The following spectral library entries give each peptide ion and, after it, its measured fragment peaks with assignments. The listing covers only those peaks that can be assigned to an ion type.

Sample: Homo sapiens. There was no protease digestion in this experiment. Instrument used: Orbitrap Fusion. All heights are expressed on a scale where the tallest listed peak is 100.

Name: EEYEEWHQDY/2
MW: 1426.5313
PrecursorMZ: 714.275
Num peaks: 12
102.055 12 a1
110.071 7 imm. H
136.076 100 imm. Y
182.082 11 y1
231.098 25 a2
241.082 12 b2-18
259.093 18 b2
381.152 13 int(HQD)
562.226 53 y4
748.307 14 y5
988.378 15 y7-18
1006.388 16 y7
Est. probability: 0.99

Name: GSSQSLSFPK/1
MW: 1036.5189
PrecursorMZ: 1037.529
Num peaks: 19
147.113 14 y1
226.155 15 y2-18
244.166 100 y2
285.119 17 int(SSQ-18)
303.131 15 int(SSQ)
390.160 4 int(SSQS)
391.234 40 y3
429.173 20 b5-18
447.184 19 b5
478.267 34 y4
532.276 6 a6
560.270 5 b6
591.351 10 y5
629.291 15 b7-18
647.303 5 b7
678.385 17 y6
776.356 5 b8-18
1019.521 16 precursor-18
1020.508 7 precursor-17
Est. probability: 0.99

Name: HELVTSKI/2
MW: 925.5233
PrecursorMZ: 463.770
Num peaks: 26
110.072 88 imm. H
132.102 7 y1
201.124 5 int(VT)
213.160 5 int(LV)
215.139 7 int(EL-28)
239.114 39 a2
243.135 10 int(EL)
243.171 6 y2-17
249.099 21 b2-18
260.197 18 y2
267.109 100 b2
317.183 5 int(TSK)
347.229 8 y3
362.183 63 b3-18
380.193 56 b3
448.278 12 y4
451.267 18 a4
479.262 39 b4
547.345 7 y5
562.299 24 b5-18
580.309 8 b5
649.333 14 b6-18
660.430 3 y6
667.340 10 b6
789.474 5 y7
795.438 3 b7
Est. probability: 0.99

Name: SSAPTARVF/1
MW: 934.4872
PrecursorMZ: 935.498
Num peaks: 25
246.108 5 b3
252.135 16 int(APT-18)
270.145 12 int(APT)
343.162 4 b4
421.256 10 y3
426.200 10 b5-18
426.247 8 int(PTAR)
444.211 6 b5
492.294 13 y4
497.236 11 b6-18
515.246 6 b6
643.353 18 a7
653.337 4 b7-18
654.322 18 b7-17
671.348 100 b7
673.369 34 y6-17
690.395 28 y6
742.423 63 a8
744.404 13 y7-17
753.390 8 b8-17
761.436 9 y7
770.417 27 b8
848.463 7 y8
917.486 47 precursor-18
918.468 15 precursor-17
Est. probability: 0.99